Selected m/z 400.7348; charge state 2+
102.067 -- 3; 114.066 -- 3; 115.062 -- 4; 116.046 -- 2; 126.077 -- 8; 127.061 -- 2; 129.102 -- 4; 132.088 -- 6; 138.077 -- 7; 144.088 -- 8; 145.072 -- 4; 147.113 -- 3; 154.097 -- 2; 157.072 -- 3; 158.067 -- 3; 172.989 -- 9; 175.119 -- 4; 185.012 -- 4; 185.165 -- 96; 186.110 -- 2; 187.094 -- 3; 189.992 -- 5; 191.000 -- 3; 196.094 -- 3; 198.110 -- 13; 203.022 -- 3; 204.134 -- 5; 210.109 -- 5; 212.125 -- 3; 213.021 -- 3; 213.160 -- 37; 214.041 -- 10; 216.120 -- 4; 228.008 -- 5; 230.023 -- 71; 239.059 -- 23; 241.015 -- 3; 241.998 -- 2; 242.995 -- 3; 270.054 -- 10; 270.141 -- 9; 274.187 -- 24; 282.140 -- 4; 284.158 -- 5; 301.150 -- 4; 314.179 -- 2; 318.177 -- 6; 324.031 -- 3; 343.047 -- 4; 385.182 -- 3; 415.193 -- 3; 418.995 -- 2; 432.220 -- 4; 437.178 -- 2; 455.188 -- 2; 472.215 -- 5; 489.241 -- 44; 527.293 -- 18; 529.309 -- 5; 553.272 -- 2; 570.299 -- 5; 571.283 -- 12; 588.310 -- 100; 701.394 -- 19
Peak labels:
y1	147.11
y2	204.13
y3	318.18
y4	432.22
y5	489.24
y6	588.31
y7	701.39
b2	213.16
y1-18	129.10
y3-17	301.15
y4-17	415.19
y5-17	472.22
y6-17	571.28
a2	185.17
int(VGNN)	385.18
Peptide call: VLVGNNGK (99%)
PTMs: none
Chemical formula: C34H61N11O11
Calculated mass: 799.4552 Da
Protein: Soluble hydrogenase 42 kD subunit (sll1559, P74281)
Location: 81-88
Observed mass: 799.455 Da
Order not fixed by the main ion series: none

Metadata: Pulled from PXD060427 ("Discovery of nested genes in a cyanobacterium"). Biological source: Synechocystis sp. PCC 6803. Cleavage enzyme: trypsin. Spectrometer: Q Exactive HF. Charge deconvolution was applied to those fragments whose charge was readable.